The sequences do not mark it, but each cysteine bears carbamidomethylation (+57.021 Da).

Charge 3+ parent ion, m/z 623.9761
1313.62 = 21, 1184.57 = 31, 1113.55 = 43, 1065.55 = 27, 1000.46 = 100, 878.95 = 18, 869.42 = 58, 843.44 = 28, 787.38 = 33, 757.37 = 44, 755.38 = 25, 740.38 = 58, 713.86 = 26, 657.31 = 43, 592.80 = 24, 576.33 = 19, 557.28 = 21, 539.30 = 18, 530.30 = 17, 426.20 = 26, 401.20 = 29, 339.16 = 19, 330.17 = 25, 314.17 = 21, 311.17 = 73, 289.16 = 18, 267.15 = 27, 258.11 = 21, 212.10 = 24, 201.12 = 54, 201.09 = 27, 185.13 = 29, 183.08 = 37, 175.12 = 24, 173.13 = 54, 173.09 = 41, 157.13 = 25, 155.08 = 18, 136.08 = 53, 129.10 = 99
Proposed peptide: EAGVSLEALMESNHLNR
Posterior probability: 99%
Mods: none | Calculated monoisotopic mass: 1868.9051 Da | Mass error: +0.8 ppm | Matched intensity: 67% | Bond coverage: 12 of 16 | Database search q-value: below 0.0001 | From protein: Plastin-2 (A0A7M7H9A6) | Protein's organism: Nasonia vitripennis | Order taken from the database: E1-A2, V4-S5, S12-N13, H14-L15
Labelled peaks:
* 157.13 = internal AL-CO
* 173.09 = a2
* 173.13 = internal SL-CO
* 175.12 = y1
* 183.08 = b2-H2O
* 185.13 = internal AL
* 201.09 = b2
* 201.12 = internal SL
* 258.11 = b3
* 289.16 = y2
* 314.17 = internal LEA
* 330.17 = internal SLE
* 339.16 = b4-H2O
* 401.20 = internal SLEA
* 426.20 = b5-H2O
* 539.30 = y4
* 557.28 = y9 2+
* 592.80 = y10 2+
* 657.31 = y11 2+
* 713.86 = y12 2+
* 740.38 = y6
* 757.37 = b8
* 869.42 = y7
* 1000.46 = y8
* 1113.55 = y9
* 1184.57 = y10
* 1313.62 = y11

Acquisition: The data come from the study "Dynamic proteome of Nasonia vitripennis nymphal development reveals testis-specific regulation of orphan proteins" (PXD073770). Sample species: Nasonia vitripennis. Protease used: trypsin. What were the spectra measured on? Q Exactive HF.